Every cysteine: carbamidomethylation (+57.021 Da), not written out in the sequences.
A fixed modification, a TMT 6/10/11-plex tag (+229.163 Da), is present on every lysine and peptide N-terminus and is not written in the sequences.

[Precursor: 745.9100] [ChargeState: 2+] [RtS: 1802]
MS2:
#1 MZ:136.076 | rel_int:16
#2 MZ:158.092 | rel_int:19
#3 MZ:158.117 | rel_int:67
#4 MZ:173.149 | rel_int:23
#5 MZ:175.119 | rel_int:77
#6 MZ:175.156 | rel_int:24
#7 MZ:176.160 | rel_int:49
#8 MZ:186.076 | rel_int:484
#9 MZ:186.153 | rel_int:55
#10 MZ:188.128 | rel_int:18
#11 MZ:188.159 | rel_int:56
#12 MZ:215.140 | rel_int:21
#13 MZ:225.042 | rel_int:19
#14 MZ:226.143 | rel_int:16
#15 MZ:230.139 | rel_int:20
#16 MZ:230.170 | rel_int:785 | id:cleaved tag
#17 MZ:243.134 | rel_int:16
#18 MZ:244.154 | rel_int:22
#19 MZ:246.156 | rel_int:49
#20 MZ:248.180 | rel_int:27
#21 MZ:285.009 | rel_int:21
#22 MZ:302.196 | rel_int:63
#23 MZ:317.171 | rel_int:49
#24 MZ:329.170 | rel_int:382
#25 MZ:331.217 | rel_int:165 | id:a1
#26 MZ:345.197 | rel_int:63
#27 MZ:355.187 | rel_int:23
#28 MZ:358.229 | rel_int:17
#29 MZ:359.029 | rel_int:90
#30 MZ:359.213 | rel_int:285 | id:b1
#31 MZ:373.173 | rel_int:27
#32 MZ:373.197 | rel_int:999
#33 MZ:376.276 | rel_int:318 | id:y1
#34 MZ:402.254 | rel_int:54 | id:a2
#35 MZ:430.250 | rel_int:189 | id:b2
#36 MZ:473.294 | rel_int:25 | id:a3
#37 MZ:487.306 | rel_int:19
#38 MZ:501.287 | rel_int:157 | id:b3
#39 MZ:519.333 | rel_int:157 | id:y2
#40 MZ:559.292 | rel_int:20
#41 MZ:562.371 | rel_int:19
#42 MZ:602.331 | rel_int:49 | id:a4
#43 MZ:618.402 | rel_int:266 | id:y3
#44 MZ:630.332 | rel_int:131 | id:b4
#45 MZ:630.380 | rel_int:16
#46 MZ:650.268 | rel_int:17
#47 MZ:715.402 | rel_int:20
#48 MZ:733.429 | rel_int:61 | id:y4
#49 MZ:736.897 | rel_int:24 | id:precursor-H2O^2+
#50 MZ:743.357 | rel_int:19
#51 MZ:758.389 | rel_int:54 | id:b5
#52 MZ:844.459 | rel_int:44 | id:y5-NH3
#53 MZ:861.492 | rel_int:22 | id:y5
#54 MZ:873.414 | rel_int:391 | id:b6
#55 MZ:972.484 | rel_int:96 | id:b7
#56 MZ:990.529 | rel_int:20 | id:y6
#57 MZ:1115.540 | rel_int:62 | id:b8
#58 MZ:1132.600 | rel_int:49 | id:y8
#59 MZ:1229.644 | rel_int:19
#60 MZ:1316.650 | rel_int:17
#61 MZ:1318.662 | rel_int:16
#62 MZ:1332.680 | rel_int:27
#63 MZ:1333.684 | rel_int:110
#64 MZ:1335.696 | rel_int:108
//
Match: EAAEQDVE(me)K [probable]
Elemental formula: C58[13C]8H109N13[15N]2O23
Calculated mass: 1489.8030 Da
Precursor mass error: +1.7 ppm
Backbone bonds with an ion: 8 of 8
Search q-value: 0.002
Observed mass: 1489.805 Da
Order not fixed by the main ion series: none

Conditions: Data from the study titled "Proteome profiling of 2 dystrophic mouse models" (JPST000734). The sample material stems from Mus musculus. Proteolytic enzyme: trypsin. Peptides were fragmented with HCD and the spectra were recorded on Q Exactive.